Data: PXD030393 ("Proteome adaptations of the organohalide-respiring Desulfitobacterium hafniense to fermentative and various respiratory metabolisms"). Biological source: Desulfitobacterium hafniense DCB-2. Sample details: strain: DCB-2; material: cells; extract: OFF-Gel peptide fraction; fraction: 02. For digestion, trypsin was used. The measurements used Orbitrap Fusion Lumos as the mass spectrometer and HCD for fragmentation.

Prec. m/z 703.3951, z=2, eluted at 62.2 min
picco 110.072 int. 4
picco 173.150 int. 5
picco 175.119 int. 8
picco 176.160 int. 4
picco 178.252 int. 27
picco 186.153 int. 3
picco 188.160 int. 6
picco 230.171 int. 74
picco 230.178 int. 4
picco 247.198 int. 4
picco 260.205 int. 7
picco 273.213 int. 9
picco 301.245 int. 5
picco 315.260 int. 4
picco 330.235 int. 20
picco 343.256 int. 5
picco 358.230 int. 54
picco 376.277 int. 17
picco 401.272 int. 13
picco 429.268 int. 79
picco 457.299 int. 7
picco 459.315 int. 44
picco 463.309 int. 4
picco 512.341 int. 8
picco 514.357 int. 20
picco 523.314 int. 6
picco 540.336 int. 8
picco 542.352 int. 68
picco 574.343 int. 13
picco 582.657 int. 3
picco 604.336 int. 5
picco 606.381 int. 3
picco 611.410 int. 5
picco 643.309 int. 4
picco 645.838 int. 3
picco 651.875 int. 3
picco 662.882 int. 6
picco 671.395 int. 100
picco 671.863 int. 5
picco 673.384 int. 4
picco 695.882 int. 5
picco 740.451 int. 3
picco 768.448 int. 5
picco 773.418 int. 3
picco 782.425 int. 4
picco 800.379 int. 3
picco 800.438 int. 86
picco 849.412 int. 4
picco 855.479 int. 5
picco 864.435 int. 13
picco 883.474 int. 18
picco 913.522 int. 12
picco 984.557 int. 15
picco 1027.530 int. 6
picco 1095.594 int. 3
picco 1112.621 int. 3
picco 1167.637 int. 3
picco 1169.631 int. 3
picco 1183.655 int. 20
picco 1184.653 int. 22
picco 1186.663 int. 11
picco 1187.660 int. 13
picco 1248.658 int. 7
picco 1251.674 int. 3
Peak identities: 671.395: prec-64^2, 800.438: y5-64, 429.268: b2, 230.171: whole tag, 542.352: b3, 358.230: b1, 459.315: y2-64, 514.357: a3, 330.235: a1, 883.474: b6, 376.277: y1, 984.557: y7-64, 401.272: a2, 864.435: y5, 574.343: y3-64, 913.522: y6-64, 523.314: y2, 768.448: b5, 855.479: a6, 740.451: a5
Potential peptides:
1) (tmt)-QALPEDM(ox)K(tmt): confident, 99%
PTMs: a TMT 6/10/11-plex tag on the N-terminus, oxidation on M7 and a TMT 6/10/11-plex tag on K8 | Calculated mass: 1404.7688 Da | Intensity explained: 71% | Backbone bonds with an ion: 6 of 7 | Protein: Transcriptional regulator, TetR family (Dhaf_4522, B8FWM5) | Location: 107-114 | Taxon: Desulfitobacterium hafniense | Measured neutral mass: 1404.776 Da | Stretches of unproven order: P4-E5